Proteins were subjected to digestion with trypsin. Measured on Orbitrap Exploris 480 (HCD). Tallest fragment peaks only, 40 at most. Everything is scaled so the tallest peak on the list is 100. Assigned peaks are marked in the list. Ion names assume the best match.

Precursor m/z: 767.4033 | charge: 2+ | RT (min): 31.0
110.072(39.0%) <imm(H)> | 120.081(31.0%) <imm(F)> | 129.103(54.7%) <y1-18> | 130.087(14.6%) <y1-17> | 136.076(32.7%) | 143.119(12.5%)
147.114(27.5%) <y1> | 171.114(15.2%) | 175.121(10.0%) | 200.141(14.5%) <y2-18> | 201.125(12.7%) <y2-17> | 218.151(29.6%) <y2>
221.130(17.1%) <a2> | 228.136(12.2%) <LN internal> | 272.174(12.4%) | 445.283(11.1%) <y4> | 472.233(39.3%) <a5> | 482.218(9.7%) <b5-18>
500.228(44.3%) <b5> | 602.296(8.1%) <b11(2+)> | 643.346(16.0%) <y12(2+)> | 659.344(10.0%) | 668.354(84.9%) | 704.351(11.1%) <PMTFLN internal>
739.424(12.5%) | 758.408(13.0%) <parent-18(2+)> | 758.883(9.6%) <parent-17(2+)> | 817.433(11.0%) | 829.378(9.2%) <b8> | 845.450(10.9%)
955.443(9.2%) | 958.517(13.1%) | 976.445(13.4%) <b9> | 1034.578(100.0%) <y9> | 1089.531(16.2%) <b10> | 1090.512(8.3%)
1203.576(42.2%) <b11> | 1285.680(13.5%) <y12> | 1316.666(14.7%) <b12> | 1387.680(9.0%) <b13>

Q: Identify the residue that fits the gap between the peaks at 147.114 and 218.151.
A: Delta = 71.037; match: alanine (A) (residue mass 71.037).

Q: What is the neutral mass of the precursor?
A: A neutral mass of 1532.792 Da follows from (m/z − 1.00728) × 2.

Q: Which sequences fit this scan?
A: TFGGHPMTFLNIAK
Confidence: 99%
Other possibilities: none

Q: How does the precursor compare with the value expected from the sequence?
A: Against the calculated m/z of 767.3978, the error is +7.2 ppm.

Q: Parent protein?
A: Uncharacterized protein (C3Y92_03600, A0A4P6HHW1, Solidesulfovibrio carbinolicus), residues 230 to 243.

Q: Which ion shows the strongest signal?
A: The peak at m/z 1034.578 is y9: the last 9 residues (PMTFLNIAK), charge 1+.

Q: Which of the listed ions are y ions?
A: y1, y2, y4, y9 and y12.